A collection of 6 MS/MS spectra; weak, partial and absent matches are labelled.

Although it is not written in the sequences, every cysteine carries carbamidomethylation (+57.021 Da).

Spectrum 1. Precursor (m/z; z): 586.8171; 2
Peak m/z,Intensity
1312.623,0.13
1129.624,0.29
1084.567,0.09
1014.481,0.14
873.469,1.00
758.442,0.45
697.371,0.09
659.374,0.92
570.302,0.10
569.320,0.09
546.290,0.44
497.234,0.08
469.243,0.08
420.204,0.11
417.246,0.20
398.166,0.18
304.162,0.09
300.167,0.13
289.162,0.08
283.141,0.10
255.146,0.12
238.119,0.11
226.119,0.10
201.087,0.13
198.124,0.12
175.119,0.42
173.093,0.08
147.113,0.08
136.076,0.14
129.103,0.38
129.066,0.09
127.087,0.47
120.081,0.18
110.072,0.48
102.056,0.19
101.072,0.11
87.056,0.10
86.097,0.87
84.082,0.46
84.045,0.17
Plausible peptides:
#1 AGK(+43.01)DVLEIER: 90%
Molecular formula: C49H85N15O18 | Theoretical neutral mass: 1171.6197 Da
Assigned peaks: {"y1": 175.119, "y2": 304.162, "y3": 417.246, "y4": 546.290, "y5": 659.374, "y6": 758.442, "y7": 873.469, "b2": 129.066, "b3": 300.167, "y9-NH3": 1084.567, "b3-NH3": 283.141, "b4-NH3": 398.166, "b5-NH3": 497.234, "a2": 101.072, "E-H2O immonium": 84.045, "L/I immonium": 86.097, "E immonium": 102.056}

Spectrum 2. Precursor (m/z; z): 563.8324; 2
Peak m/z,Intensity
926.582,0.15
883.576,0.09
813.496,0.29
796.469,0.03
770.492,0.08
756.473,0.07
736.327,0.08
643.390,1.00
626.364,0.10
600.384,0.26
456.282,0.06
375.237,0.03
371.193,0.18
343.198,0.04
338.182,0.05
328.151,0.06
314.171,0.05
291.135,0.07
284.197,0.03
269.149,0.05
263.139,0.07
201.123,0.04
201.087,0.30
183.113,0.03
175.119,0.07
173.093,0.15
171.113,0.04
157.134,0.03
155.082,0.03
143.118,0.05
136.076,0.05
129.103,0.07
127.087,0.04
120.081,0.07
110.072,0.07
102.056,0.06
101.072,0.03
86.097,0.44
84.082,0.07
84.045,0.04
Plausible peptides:
#1 AELGIPK(+43.01)SIR: 90%
Molecular formula: C49H87N15O15 | Theoretical neutral mass: 1125.6506 Da
Assigned peaks: {"y1": 175.119, "y3": 375.237, "y5": 643.390, "y6": 756.473, "y7": 813.496, "y8": 926.582, "b2": 201.087, "b3": 314.171, "b4": 371.193, "y5-NH3": 626.364, "y7-NH3": 796.469, "a2": 173.093, "a4": 343.198, "int(LG-CO)": 143.118, "int(LG)": 171.113, "int(SI-H2O)": 183.113, "int(SI)": 201.123, "int(LGI)": 284.197, "E-H2O immonium": 84.045, "L/I immonium": 86.097, "E immonium": 102.056}

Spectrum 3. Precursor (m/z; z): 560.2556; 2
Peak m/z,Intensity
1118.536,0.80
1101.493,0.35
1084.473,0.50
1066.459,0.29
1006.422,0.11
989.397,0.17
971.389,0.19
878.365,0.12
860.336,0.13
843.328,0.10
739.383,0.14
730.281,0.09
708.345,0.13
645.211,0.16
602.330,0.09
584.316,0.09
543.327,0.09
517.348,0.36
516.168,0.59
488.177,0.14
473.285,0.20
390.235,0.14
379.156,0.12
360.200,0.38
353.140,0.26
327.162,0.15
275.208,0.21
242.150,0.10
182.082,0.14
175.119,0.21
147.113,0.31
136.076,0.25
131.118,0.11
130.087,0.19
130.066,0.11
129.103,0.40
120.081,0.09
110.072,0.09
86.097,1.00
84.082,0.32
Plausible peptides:
#1 IQDWYDKK, carrying an aluminium ion in place of three protons (+23.958 Da) at an undetermined site: 90%
Assigned peaks: {"y1": 147.113, "y2": 275.208, "y3": 390.235, "y5": 739.383, "y6": 878.365, "y7": 1006.422, "b2": 242.150, "b5": 730.281, "y1-H2O": 129.103, "y1-NH3": 130.087, "y7-NH3": 989.397, "a3": 353.140, "K-NH3 immonium": 84.082, "L/I immonium": 86.097, "Y immonium": 136.076}

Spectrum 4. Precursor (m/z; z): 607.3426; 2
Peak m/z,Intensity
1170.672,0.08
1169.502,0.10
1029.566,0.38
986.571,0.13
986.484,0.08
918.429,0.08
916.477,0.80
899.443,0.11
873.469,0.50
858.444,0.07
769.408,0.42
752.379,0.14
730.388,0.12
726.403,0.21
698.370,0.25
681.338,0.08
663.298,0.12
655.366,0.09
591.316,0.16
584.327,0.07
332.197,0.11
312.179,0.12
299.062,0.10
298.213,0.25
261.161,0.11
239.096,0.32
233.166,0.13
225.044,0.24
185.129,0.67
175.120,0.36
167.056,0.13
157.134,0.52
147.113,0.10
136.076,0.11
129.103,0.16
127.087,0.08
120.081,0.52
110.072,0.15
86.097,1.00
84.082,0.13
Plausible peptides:
#1 AIIFANTK(+43.01)HR: 90%
Molecular formula: C54H88N18O14 | Theoretical neutral mass: 1212.6727 Da
Assigned peaks: {"y1": 175.120, "y2": 312.179, "y4": 584.327, "y5": 698.370, "y6": 769.408, "y7": 916.477, "y8": 1029.566, "b2": 185.129, "b3": 298.213, "y5-NH3": 681.338, "y6-NH3": 752.379, "y7-NH3": 899.443, "a2": 157.134, "int(IF-CO)": 233.166, "int(IF)": 261.161, "int(IFA)": 332.197, "L/I immonium": 86.097, "H immonium": 110.072, "F immonium": 120.081}

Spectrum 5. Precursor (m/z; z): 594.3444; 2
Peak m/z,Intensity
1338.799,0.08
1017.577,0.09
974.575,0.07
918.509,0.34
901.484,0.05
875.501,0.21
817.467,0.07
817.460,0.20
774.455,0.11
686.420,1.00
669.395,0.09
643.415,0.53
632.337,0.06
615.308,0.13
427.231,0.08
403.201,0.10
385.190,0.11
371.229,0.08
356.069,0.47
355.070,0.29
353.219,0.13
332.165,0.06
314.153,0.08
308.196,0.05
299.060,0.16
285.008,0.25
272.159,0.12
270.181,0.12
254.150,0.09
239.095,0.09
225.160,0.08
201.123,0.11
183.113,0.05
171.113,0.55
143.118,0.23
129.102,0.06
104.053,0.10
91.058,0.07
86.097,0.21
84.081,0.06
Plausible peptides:
#1 VAVTMPSAK(+43.01)LK: 40%
#2 anything else: 60%
Assigned peaks: {"y6": 686.420, "y7": 817.460, "y8": 918.509, "y9": 1017.577, "b2": 171.113, "b3": 270.181, "b4": 371.229, "y1-H2O": 129.102, "y6-NH3": 669.395, "y8-NH3": 901.484, "b4-H2O": 353.219, "a2": 143.118, "int(VT-H2O)": 183.113, "int(VT)": 201.123, "int(AVT-H2O)": 254.150, "int(AVT)": 272.159, "int(VTM-H2O)": 314.153, "int(VTM)": 332.165, "int(AVTM)": 403.201, "int(PSAK(+43.01))": 427.231, "K-NH3 immonium": 84.081, "L/I immonium": 86.097, "M immonium": 104.053}

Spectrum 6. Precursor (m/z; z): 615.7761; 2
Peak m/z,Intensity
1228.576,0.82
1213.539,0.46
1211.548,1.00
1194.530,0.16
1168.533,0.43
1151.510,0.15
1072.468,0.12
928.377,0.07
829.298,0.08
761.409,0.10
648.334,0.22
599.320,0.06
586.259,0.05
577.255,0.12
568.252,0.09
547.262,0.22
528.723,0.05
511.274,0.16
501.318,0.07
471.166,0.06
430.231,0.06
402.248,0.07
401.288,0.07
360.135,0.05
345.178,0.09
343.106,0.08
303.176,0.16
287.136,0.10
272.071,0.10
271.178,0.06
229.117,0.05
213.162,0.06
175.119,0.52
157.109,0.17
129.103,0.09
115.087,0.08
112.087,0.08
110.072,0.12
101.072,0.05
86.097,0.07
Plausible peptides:
#1 RFQDEEVQR plus an aluminium ion in place of three protons (+23.958 Da), site not determined: 90%
Assigned peaks: {"y1": 175.119, "y2": 303.176, "y3": 402.248, "b4": 547.262, "b6": 829.298, "b7": 928.377, "b8²⁺": 528.723, "y1-H2O": 157.109, "Q immonium": 101.072, "R-NH3 immonium": 112.087}

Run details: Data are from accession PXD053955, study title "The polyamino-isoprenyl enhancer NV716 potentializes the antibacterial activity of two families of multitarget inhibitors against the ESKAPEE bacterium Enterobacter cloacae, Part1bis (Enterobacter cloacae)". Source species: Enterobacter cloacae. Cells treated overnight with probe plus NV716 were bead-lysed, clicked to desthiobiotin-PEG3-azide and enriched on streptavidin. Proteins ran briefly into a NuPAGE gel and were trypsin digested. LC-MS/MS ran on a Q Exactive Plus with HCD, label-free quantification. Peptides were produced with trypsin as the protease. Acquisition instrument: Q Exactive Plus. The software merged each recognised isotope cluster into one peak at charge 1.